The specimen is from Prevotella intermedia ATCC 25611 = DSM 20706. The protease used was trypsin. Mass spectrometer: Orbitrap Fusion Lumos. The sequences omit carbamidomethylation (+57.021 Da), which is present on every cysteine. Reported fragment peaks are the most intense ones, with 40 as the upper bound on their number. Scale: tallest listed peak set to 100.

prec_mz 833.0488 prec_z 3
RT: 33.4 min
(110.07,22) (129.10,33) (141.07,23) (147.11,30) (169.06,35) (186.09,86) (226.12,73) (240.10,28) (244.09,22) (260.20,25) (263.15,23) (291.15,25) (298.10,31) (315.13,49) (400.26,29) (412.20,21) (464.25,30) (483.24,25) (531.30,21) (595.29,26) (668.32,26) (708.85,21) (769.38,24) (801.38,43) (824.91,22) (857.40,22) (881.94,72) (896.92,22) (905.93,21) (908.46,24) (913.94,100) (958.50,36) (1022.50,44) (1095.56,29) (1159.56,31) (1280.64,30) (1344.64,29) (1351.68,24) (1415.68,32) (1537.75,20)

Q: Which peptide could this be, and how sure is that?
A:
  ANEQNNPQWANAHNAELMGM[Oxidation]LK [0.95]

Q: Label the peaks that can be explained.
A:
y16^2+	913.94
b2	186.09
internal PQ	226.12
y16-64^2+	881.94
b3	315.13
y9	1022.50
y14^2+	801.38
y9-64	958.50
b2-17	169.06
y1-18	129.10
y13	1415.68
b3-17	298.10
y10	1159.56
y12-64	1280.64
y1	147.11
y4	464.25
y10-64	1095.56
y4-64	400.26
y12	1344.64
y5	595.29
internal PQWANA	668.32
y2	260.20
internal PQWA	483.24
y13-64	1351.68
y14-64^2+	769.38
y8	908.46
internal NE	244.09
H immonium	110.07
y5-64	531.30
internal PQW	412.20
y14-64	1537.75

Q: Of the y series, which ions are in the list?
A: y1, y2, y4, y5, y8, y9, y10, y12, y13, y14 and y16.